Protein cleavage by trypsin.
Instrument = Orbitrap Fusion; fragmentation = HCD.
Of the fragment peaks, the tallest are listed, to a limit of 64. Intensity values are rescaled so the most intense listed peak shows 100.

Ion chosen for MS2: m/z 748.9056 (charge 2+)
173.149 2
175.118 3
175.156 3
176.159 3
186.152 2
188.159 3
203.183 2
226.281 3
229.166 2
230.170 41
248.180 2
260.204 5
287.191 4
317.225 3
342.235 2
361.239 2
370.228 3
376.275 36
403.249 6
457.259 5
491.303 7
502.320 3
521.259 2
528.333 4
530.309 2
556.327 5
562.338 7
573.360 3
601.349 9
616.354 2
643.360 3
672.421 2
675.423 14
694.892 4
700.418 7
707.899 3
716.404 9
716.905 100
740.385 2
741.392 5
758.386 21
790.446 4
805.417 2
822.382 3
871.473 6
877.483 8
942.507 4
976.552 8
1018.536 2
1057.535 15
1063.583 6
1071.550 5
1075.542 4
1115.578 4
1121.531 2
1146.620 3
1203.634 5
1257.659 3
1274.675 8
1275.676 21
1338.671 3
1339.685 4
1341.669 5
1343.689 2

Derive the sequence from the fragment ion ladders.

The precursor, m/z 748.9056 with charge state 2+, has neutral mass 1495.797 Da.

y ions in order from the C-terminus, measured from water plus a proton (19.018):
y1 376.275: +357.257 = K(+229.16)
y2 491.303: +115.028 = D
y3 562.338: +71.035 = A
y4 675.423: +113.085 = L/I
y5 790.446: +115.023 = D
y6 877.483: +87.037 = S
y7 976.552: +99.069 = V
y8 1063.583: +87.031 = S
Subtract the last y ion from the whole peptide (MH+): 433.22 = a gap, perhaps G + M(+15.99), after taking off the terminal +229.16

b ions: N-terminus first, starting mass one proton (1.007):
b1 287.191: +286.184 = G with the terminal +229.16
b3 521.259: +234.068 = a gap, perhaps M(+15.99) + S
b? 822.382: +301.123 = a gap, perhaps D + W
b? 1121.531: +299.149 = a gap, perhaps L/I + W
Last b ion to MH+ minus water: 357.26 = K(+229.16)

Between the cleavages of b 287.191 and y 1063.583, by the precursor mass: 147.04 = M(+15.99)

The matched peptide reads [TMT6plex]-GM[Oxidation]SVSDLADK[TMT6plex] and has a calculated mass of 1495.796 Da. The ladders do not distinguish L from I.

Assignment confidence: 99%
Interpreted peaks:
  376.275 y1
  491.303 y2
  562.338 y3
  675.423 y4
  790.446 y5
  877.483 y6
  976.552 y7
  1063.583 y8
  287.191 b1
  521.259 b3
  822.382 b6
  1121.531 b9
  1146.620 y9-CH4SO
  370.228 b2-CH4SO
  457.259 b3-CH4SO
  556.327 b4-CH4SO
  643.360 b5-CH4SO
  758.386 b6-CH4SO
  871.473 b7-CH4SO
  942.507 b8-CH4SO
  1057.535 b9-CH4SO
  716.905 parent-CH4SO 2+
  740.385 parent-NH3 2+
  230.170 tag ion